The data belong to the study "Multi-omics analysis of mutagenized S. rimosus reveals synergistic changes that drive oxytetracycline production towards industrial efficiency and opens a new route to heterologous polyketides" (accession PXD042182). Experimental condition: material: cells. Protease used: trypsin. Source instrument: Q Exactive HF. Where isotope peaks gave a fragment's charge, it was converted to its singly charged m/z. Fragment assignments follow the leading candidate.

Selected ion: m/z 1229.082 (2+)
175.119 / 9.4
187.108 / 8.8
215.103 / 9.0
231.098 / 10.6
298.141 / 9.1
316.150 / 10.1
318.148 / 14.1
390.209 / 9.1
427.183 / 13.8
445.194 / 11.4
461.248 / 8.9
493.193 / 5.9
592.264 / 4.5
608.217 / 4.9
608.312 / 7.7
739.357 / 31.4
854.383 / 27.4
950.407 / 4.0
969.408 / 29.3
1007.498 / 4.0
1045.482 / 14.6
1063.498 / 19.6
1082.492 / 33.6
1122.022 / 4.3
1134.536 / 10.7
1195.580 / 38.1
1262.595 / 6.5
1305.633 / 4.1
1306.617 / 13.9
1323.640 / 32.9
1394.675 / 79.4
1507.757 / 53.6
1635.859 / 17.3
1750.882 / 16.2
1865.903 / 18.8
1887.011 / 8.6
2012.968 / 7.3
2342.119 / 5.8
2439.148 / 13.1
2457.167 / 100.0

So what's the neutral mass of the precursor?
The value is 2456.149 Da, the product of (m/z − 1.00728) and 2.

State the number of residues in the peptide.
The peptide is 21 residues long.

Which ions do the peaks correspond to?
175.119 y1 +R; 390.209 y3 +SQ; 461.248 y4 +A; 608.312 y5 +F; 739.357 y6 +M; 854.383 y7 +D; 969.408 y8 +D; 1082.492 y9 +I; 1195.580 y10 +L; 1323.640 y11 +Q; 1394.675 y12 +A; 1507.757 y13 +L; 1635.859 y14 +K; 1750.882 y15 +D; 1865.903 y16 +D; 2012.968 y17 +F; 1122.022 y19(2+) +TE; 2342.119 y20 +V; 215.103 b2 +DV; 316.150 b3 +T; 445.194 b4 +E; 592.264 b5 +F; 950.407 b8 +DDK; 1063.498 b9 +L; 1134.536 b10 +A; 1262.595 b11 +Q; 1305.633 y11-18; 1306.617 y11-17; 298.141 b3-18; 427.183 b4-18; 1045.482 b9-18; 187.108 a2; 2457.167 p; 231.098 internal TE; 493.193 internal TEFD

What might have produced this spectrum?
DVTEFDDKLAQLIDDMFASQR
Probability correct: 0.99

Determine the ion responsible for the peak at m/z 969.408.
The peak at m/z 969.408 is y8: the last 8 residues (DDMFASQR), charge 1+.